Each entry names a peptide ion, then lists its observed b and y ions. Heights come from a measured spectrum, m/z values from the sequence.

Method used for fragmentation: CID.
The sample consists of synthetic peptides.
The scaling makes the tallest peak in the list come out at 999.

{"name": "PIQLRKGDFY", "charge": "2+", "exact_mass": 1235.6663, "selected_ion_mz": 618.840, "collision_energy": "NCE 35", "ions": [[182.08, 30, "y1+"], [329.15, 360, "y2+"], [339.20, 40, "b3+"], [368.75, 40, "b6++"], [397.26, 80, "b7++"], [449.74, 40, "y7++"], [452.29, 10, "b4+"], [454.77, 529, "b8++"], [501.20, 20, "y4+"], [513.77, 70, "y8++"], [528.30, 999, "b9++"], [570.31, 10, "y9++"], [608.39, 509, "b5+"], [629.29, 110, "y5+"], [736.48, 669, "b6+"], [793.50, 110, "b7+"], [908.53, 519, "b8+"], [1055.60, 70, "b9+"]]}

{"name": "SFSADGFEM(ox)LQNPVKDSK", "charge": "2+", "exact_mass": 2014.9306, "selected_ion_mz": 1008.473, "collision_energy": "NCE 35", "ions": [[322.14, 26, "b3+"], [349.17, 104, "y3+"], [477.27, 169, "y4+"], [508.20, 52, "b5+"], [514.79, 117, "y9++"], [565.23, 26, "b6+"], [576.34, 78, "y5+"], [588.31, 39, "y10++"], [652.83, 39, "y11++"], [673.39, 571, "y6+"], [712.29, 104, "b7+"], [726.36, 52, "y12++"], [754.87, 999, "y13++"], [787.43, 480, "y7+"], [812.39, 195, "y14++"], [834.39, 117, "b15++"], [841.34, 91, "b8+"], [847.91, 104, "y15++"], [891.42, 285, "y16++"], [891.90, 117, "b16++"], [915.49, 182, "y8+"], [935.42, 221, "b17++"], [964.96, 311, "y17++"], [988.37, 324, "b9+"], [1028.57, 130, "y9+"], [1101.46, 65, "b10+"], [1175.61, 195, "y10+"], [1229.51, 169, "b11+"], [1304.65, 169, "y11+"], [1343.56, 234, "b12+"], [1440.61, 26, "b13+"], [1451.72, 39, "y12+"], [1508.74, 169, "y13+"], [1539.68, 78, "b14+"], [1623.77, 39, "y14+"], [1694.81, 52, "y15+"], [1781.84, 13, "y16+"], [1782.80, 389, "b16+"], [1869.83, 26, "b17+"]]}

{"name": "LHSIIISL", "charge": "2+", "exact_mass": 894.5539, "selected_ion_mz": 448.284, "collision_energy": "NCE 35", "ions": [[132.10, 70, "y1+"], [219.13, 659, "y2+"], [251.15, 10, "b2+"], [332.22, 170, "y3+"], [339.22, 20, "b6++"], [382.74, 220, "b7++"], [391.74, 50, "y7++"], [564.35, 250, "b5+"], [677.43, 999, "b6+"], [764.47, 410, "b7+"]]}

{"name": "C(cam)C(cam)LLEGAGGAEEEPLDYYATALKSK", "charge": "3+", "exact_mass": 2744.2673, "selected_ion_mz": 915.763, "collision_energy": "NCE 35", "ions": [[321.07, 60, "b2+"], [434.15, 190, "b3+"], [475.32, 20, "y4+"], [522.79, 60, "y9++"], [546.36, 20, "y5+"], [547.24, 90, "b4+"], [647.41, 30, "y6+"], [676.28, 90, "b5+"], [685.37, 90, "y12++"], [718.45, 50, "y7+"], [733.30, 30, "b6+"], [749.89, 50, "y13++"], [804.34, 90, "b7+"], [814.41, 40, "y14++"], [861.36, 40, "b8+"], [878.94, 110, "y15++"], [881.51, 60, "y8+"], [942.96, 180, "y17++"], [971.48, 589, "y18++"], [989.42, 30, "b10+"], [1006.99, 60, "y19++"], [1035.50, 999, "y20++"], [1044.57, 80, "y9+"], [1118.46, 30, "b11+"], [1156.57, 549, "y22++"], [1159.60, 30, "y10+"], [1213.11, 350, "y23++"], [1247.50, 30, "b12+"], [1272.68, 20, "y11+"], [1293.13, 10, "y24++"], [1369.74, 120, "y12+"], [1376.55, 30, "b13+"], [1498.78, 20, "y13+"], [1627.82, 10, "y14+"]]}

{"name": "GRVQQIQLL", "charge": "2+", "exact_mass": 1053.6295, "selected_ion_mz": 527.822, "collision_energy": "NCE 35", "ions": [[245.19, 130, "y2+"], [373.24, 90, "y3+"], [405.73, 130, "b7++"], [441.26, 40, "b4+"], [462.27, 999, "b8++"], [486.33, 40, "y4+"], [569.32, 60, "b5+"], [614.39, 30, "y5+"], [682.40, 190, "b6+"], [810.46, 280, "b7+"], [923.54, 30, "b8+"]]}

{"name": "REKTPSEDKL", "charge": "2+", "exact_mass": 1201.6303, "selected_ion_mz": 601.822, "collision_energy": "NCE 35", "ions": [[260.20, 100, "y2+"], [375.22, 80, "y3+"], [414.25, 50, "b3+"], [414.71, 20, "b7++"], [472.23, 150, "b8++"], [515.29, 60, "b4+"], [523.77, 320, "y9++"], [536.28, 999, "b9++"], [591.30, 30, "y5+"], [688.35, 50, "y6+"], [828.42, 90, "b7+"], [943.45, 230, "b8+"], [1046.54, 20, "y9+"]]}

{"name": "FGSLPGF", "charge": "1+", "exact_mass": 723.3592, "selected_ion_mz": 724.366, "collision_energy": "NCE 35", "ions": [[292.13, 20, "b3+"], [320.16, 999, "y3+"], [405.21, 50, "b4+"], [433.24, 30, "y4+"], [502.27, 30, "b5+"], [559.29, 100, "b6+"], [577.30, 40, "y6+"]]}

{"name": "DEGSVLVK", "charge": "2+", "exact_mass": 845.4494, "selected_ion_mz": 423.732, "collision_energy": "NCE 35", "ions": [[147.11, 60, "y1+"], [245.08, 460, "b2+"], [246.18, 80, "y2+"], [302.10, 20, "b3+"], [359.27, 40, "y3+"], [389.13, 30, "b4+"], [458.33, 40, "y4+"], [545.37, 40, "y5+"], [601.28, 30, "b6+"], [602.39, 999, "y6+"], [700.35, 60, "b7+"]]}